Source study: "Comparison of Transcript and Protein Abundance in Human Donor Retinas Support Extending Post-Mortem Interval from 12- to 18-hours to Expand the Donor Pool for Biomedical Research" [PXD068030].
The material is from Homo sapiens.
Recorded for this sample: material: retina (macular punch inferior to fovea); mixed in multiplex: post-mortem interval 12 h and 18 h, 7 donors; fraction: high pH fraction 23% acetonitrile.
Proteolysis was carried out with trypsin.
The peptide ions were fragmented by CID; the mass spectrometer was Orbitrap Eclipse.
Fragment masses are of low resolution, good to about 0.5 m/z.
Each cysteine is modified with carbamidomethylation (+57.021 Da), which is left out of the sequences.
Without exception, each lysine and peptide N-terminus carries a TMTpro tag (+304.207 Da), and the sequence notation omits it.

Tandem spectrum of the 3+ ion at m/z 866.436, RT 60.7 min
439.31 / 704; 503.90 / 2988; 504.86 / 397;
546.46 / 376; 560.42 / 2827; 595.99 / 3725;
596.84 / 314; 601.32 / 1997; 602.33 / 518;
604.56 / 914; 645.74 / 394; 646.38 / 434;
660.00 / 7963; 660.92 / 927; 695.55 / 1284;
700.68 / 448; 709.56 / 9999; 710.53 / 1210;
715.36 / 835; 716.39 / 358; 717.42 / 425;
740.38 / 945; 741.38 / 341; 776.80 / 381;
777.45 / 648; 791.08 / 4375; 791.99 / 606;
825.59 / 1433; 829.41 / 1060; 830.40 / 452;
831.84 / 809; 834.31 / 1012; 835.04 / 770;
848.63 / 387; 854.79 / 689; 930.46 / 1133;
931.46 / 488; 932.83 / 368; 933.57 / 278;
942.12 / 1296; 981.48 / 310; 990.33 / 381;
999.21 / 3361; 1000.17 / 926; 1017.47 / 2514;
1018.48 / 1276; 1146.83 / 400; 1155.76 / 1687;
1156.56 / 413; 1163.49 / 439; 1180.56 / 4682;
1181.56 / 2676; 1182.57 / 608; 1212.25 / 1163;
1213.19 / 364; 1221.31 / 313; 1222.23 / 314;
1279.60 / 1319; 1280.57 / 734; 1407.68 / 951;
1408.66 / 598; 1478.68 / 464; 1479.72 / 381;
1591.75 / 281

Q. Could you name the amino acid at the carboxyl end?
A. The residue is arginine (R).

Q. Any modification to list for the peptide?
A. No modification to report.

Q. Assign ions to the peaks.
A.
- 601.32: y5
- 715.36: y6
- 829.41: y7
- 930.46: y8
- 1017.47: y9
- 1180.56: y10
- 1279.60: y11
- 1407.68: y12
- 1478.68: y13
- 1591.75: y14
- 740.38: b4
- 439.31: b5^2
- 503.90: b6^2
- 560.42: b7^2
- 595.99: b8^2
- 660.00: b9^2
- 709.56: b10^2
- 791.08: b11^2
- 834.31: b12^2
- 942.12: b14^2
- 999.21: b15^2
- 1155.76: b18^2
- 1212.25: b19^2
- 1163.49: y10-NH3
- 695.55: y12-H2O^2
- 825.59: b12-H2O^2
- 602.33: y5+i
- 716.39: y6+i
- 741.38: b4+i
- 830.40: y7+i
- 931.46: y8+i
- 1018.48: y9+i
- 1181.56: y10+i
- 1280.57: y11+i
- 1408.66: y12+i
- 1479.72: y13+i

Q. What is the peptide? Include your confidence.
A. SNAYHELAQVYSTNNPSELR
How sure: 99%
Other possibilities: none close

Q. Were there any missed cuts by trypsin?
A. None were missed.

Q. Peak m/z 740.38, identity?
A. m/z 740.38 represents b4, namely the first 4 residues (SNAY), charge 1+.

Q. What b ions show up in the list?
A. b4, b5, b6, b7, b8, b9, b10, b11, b12, b14, b15, b18 and b19.

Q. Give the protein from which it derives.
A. COP9 signalosome complex subunit 3 (COPS3, Q9UNS2), residues 257 to 276.